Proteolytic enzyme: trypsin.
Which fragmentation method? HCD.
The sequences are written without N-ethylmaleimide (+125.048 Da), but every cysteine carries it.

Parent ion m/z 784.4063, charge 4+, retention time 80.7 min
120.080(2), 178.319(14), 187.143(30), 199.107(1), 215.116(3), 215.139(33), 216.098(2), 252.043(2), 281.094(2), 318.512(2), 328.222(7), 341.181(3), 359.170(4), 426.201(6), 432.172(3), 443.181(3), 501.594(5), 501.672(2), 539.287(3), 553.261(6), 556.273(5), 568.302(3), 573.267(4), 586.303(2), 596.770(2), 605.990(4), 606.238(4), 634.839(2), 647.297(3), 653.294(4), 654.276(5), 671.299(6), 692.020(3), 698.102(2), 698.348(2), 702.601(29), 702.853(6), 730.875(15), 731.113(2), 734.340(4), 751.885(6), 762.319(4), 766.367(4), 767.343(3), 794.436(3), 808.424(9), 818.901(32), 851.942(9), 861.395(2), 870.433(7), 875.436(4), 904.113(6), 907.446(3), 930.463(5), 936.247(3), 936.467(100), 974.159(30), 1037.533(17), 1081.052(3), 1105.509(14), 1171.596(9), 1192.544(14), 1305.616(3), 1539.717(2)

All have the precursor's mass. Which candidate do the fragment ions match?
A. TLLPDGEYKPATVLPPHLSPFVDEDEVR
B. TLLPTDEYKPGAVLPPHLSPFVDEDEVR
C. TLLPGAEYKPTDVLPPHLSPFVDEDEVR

Candidate B. Looking at matched b and y ions, we get 16 for A, 19 for B and 16 for C.

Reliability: confident
Fragment ions: 647.297 (y5) | 762.319 (y6) | 861.395 (y7) | 1105.509 (y9) | 553.261 (y9 2+) | 1192.544 (y10) | 596.770 (y10 2+) | 1305.616 (y11) | 1539.717 (y13) | 818.901 (y14 2+) | 875.436 (y15 2+) | 1037.533 (y19 2+) | 692.020 (y19 3+) | 870.433 (y23 3+) | 904.113 (y24 3+) | 936.467 (y25 3+) | 702.601 (y25 4+) | 974.159 (y26 3+) | 730.875 (y26 4+) | 215.139 (b2) | 328.222 (b3) | 634.839 (b12-H2O 2+) | 187.143 (a2) | 199.107 (int PT) | 606.238 (int PTDEY) | 120.080 (immonium F) | 702.853 (y25 4+ iso1)